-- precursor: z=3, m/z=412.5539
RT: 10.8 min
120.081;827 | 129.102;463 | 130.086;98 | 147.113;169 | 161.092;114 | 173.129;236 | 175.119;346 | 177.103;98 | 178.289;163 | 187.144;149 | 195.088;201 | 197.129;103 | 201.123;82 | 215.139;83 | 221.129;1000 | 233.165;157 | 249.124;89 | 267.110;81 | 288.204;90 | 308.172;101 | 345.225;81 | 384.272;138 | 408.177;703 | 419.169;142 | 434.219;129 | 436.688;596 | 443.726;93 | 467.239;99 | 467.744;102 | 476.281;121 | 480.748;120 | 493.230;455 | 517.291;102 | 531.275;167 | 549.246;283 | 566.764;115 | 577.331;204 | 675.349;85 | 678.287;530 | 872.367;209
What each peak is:
147.113  y1 +K
476.281  y5
577.331  y6 +T
467.744  y9^2 +DEI
129.102  y1-H2O
130.086  y1-NH3
161.092  a2
Suggested sequence: TSLDEITSGKGK
Probability: 0.90
Intensity explained: 14%
Bonds covered: 4 of 11
Protein's organism: Mus musculus
Probably mixed in: TFLGHEDC[+57.0215]VR (3+), giving y1 175.119, b2 249.124, y3 434.219, y4 549.246, y5 678.287, y7 872.367

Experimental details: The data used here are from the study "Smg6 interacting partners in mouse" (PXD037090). In terms of species, the sample is from Mus musculus. Sample details: material: chromatoid body from testis; genotype: control (Smg6 floxed, Ngn3-Cre negative); extract: DDX4 immunoprecipitation (chromatoid body isolation). The enzyme used for digestion was trypsin. Measured on LTQ Orbitrap Elite (HCD).